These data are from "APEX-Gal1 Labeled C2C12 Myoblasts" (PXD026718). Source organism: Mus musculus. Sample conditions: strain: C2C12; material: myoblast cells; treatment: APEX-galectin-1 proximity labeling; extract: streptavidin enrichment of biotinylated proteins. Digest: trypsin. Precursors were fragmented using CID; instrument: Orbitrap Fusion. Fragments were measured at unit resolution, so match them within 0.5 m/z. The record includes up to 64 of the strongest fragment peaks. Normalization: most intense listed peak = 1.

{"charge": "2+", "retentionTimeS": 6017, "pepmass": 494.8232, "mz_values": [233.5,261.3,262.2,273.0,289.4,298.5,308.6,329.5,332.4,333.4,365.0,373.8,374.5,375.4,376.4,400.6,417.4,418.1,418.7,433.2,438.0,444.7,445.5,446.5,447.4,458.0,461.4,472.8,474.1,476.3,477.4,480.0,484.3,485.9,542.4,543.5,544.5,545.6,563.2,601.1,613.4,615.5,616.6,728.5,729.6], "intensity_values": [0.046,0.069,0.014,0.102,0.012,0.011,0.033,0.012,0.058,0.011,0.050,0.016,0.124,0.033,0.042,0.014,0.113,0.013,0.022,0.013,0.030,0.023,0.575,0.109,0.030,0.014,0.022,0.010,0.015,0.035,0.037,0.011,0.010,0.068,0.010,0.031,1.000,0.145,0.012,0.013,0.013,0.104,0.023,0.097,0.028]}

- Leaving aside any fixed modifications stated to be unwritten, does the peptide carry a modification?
  Reportable modification: yes; a TMT 6/10/11-plex tag on K7.

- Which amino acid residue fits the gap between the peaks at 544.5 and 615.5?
  The spacing comes out at 71.0. That corresponds to alanine (A), residue mass 71.0.

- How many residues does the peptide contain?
  7 residues.

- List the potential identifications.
  FILAPAK(tmt) (prob. 98%)

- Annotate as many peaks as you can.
  544.5 (y3), 445.5 (b4), 545.6 (y3 13C), 374.5 (b3), 417.4 (a4), 446.5 (b4 13C), 615.5 (y4), 728.5 (y5), 261.3 (b2), 365.0 (y5 2+), 233.5 (a2), 376.4 (y1), 375.4 (b3 13C), 308.6 (y4 2+), 729.6 (y5 13C), 616.6 (y4 13C)

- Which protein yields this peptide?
  Prolyl 4-hydroxylase subunit alpha-1 (P4ha1, Q60715), residues 321 to 327.